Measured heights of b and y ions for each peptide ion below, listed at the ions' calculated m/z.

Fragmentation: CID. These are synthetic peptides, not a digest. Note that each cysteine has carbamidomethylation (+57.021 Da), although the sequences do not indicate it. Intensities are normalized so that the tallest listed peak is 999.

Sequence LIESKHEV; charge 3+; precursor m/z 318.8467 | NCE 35
227.175	140	b2
247.129	10	y2
300.161	160	y5^2+
356.218	180	b3
364.682	370	y6^2+
419.227	30	b7^2+
421.224	999	y7^2+
599.315	20	y5

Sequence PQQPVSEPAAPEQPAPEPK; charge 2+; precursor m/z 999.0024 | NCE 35
354.177	190	b3
373.208	30	y3
451.230	20	b4
470.261	150	y4
496.756	30	y9^2+
532.275	10	y10^2+
541.298	30	y5
550.298	110	b5
616.320	20	y12^2+
637.330	50	b6
638.351	210	y6
724.357	70	y14^2+
766.409	330	y7
822.417	50	y16^2+
863.426	20	b8
886.447	150	y17^2+
934.463	200	b9
950.476	60	y18^2+
992.505	160	y9
1005.500	20	b10
1063.542	100	y10
1134.579	60	y11
1231.632	999	y12
1359.654	50	b13
1360.674	100	y13
1447.706	190	y14
1456.707	20	b14
1527.744	60	b15
1546.775	30	y15
1643.828	380	y16
1753.839	80	b17

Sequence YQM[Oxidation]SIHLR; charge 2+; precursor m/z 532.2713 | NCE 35
175.119	230	y1
269.677	20	y4^2+
288.203	270	y2
292.129	440	b2
386.710	150	y6^2+
388.673	20	b6^2+
425.262	480	y3
439.165	220	b3
445.215	30	b7^2+
450.740	180	y7^2+
526.197	90	b4
538.346	100	y4
625.378	450	y5
639.281	50	b5
772.413	999	y6
776.340	160	b6
889.424	170	b7
900.472	20	y7

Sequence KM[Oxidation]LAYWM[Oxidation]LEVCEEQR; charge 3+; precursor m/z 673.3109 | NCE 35
230.633	20	b4^2+
276.138	20	b2
303.178	110	y2
361.150	120	y5^2+
389.222	40	b3
405.204	20	b6^2+
410.685	230	y6^2+
432.220	150	y3
460.259	110	b4
475.206	30	y7^2+
478.722	330	b7^2+
531.748	170	y8^2+
535.264	280	b8^2+
561.263	240	y4
599.785	549	b9^2+
605.266	90	y9^2+
623.322	230	b5
649.320	999	b10^2+
698.305	180	y10^2+
721.293	859	y5
729.335	260	b11^2+
779.837	100	y11^2+
793.856	280	b12^2+
809.401	120	b6
815.355	40	y12^2+
820.362	689	y6
858.378	250	b13^2+
871.897	10	y13^2+
922.407	400	b14^2+
945.415	30	y14^2+
949.404	300	y7
956.437	130	b7
1062.488	170	y8
1069.521	80	b8
1198.563	190	b9
1209.524	10	y9
1297.632	70	b10

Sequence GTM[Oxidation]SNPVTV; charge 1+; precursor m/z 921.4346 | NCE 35
306.112	22	b3
415.255	576	y4
507.187	250	b5
529.298	65	y5
604.240	109	b6
616.330	54	y6
703.308	945	b7
763.365	33	y7
804.356	999	b8

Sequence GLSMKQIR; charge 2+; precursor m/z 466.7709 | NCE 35
171.113	80	b2
175.119	80	y1
258.145	150	b3
259.144	10	b5^2+
272.682	30	y4^2+
288.203	110	y2
338.202	100	y5^2+
381.718	999	y6^2+
389.185	20	b4
416.262	350	y3
438.260	80	y7^2+
517.280	20	b5
544.357	410	y4
645.339	40	b6
675.397	270	y5
758.423	100	b7
762.429	480	y6

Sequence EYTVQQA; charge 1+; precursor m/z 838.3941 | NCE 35
293.113	20	b2
346.172	440	y3
394.161	60	b3
445.241	120	y4
493.229	120	b4
546.288	240	y5
621.288	559	b5
749.346	999	b6

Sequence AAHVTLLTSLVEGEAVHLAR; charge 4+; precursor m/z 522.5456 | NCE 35
246.156	10	y2
248.653	10	y4^2+
280.140	10	b3
298.187	20	y5^2+
327.842	10	y9^3+
333.706	30	y6^2+
353.716	40	b7^2+
359.240	20	y3
360.865	140	y10^3+
379.209	10	b4
398.227	90	y7^2+
404.240	70	b8^2+
426.738	619	y8^2+
447.756	100	b9^2+
461.253	210	y13^3+
480.257	30	b5
491.259	909	y9^2+
496.299	130	y4
498.947	40	y14^3+
504.298	599	b10^2+
540.793	999	y10^2+
553.832	300	b11^2+
593.341	40	b6
595.367	20	y5
597.336	240	y11^2+
618.353	260	b12^2+
640.852	440	y12^2+
646.864	10	b13^2+
672.713	20	y19^3+
691.375	170	y13^2+
706.425	80	b7
747.917	20	y14^2+
807.472	50	b8
894.504	40	b9
1007.588	40	b10
1008.565	30	y19^2+

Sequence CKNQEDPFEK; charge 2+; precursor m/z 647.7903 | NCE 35
276.155	30	y2
289.133	50	b2
382.677	10	y6^2+
388.156	30	b6^2+
403.176	40	b3
423.224	50	y3
436.682	20	b7^2+
446.706	10	y7^2+
503.727	40	y8^2+
510.216	20	b8^2+
520.277	999	y4
531.234	50	b4
567.775	50	y9^2+
574.737	70	b9^2+
635.304	170	y5
660.277	30	b5
764.346	60	y6
775.304	639	b6
872.357	20	b7
892.405	50	y7
1006.448	240	y8
1019.425	40	b8
1148.468	90	b9

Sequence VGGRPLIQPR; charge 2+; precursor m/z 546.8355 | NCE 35
175.119	61	y1
214.119	20	b3
234.140	41	b5^2+
272.172	122	y2
347.224	41	b7^2+
362.229	82	y6^2+
370.220	306	b4
400.230	122	y3
411.253	41	b8^2+
440.280	41	y7^2+
459.780	82	b9^2+
467.272	61	b5
468.791	82	y8^2+
497.301	82	y9^2+
513.314	143	y4
580.357	41	b6
626.398	82	y5
693.441	163	b7
723.451	999	y6
821.499	408	b8
918.552	82	b9
936.574	82	y8

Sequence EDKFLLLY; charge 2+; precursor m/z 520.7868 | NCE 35
182.081	999	y1
295.165	767	y2
373.172	18	b3
408.249	196	y3
430.250	196	b7^2+
633.324	89	b5
668.402	36	y5
746.408	268	b6
796.497	36	y6
859.492	553	b7